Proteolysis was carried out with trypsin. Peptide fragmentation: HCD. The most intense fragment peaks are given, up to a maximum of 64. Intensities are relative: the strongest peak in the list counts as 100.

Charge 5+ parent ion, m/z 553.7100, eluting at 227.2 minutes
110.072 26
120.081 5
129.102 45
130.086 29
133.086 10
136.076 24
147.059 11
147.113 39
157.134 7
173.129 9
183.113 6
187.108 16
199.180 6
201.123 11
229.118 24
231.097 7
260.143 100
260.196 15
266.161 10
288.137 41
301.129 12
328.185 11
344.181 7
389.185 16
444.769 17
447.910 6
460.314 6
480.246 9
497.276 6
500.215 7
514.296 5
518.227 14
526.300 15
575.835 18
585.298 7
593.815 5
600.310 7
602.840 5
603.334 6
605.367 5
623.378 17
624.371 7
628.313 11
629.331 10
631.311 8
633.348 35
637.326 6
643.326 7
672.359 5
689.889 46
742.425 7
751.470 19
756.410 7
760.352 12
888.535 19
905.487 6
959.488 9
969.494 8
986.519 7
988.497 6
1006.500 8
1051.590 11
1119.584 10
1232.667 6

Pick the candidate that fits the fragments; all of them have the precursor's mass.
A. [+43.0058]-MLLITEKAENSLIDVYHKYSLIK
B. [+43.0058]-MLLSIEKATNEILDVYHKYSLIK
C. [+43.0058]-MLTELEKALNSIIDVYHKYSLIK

C, [+43.0058]-MLTELEKALNSIIDVYHKYSLIK. How many b and y ions does each candidate match? 16 for A, 14 for B and 21 for C.

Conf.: 0.90
Ion assignments: 110.07 [imm. H]; 129.10 [y1-H2O]; 130.09 [y1-NH3]; 136.08 [imm. Y]; 147.06 [a1]; 147.11 [y1]; 173.13 [internal SI-CO]; 183.11 [internal SI-H2O]; 201.12 [internal SI]; 229.12 [internal ID]; 231.10 [internal TE]; 260.14 [a2]; 260.20 [y2]; 266.16 [internal HK]; 288.14 [b2]; 301.13 [internal YH]; 328.19 [internal IDV]; 344.18 [internal LTE]; 389.19 [b3]; 444.77 [y7++]; 460.31 [y4]; 480.25 [b8++]; 500.22 [b4-H2O]; 518.23 [b4]; 526.30 [y8++]; 575.84 [y9++]; 585.30 [b10-NH3++]; 593.82 [b10++]; 605.37 [y5-H2O]; 623.38 [y5]; 631.31 [b5]; 633.35 [y10++]; 637.33 [b11++]; 689.89 [y11++]; 751.47 [y6]; 760.35 [b6]; 888.54 [y7]; 959.49 [b8]; 1051.59 [y8]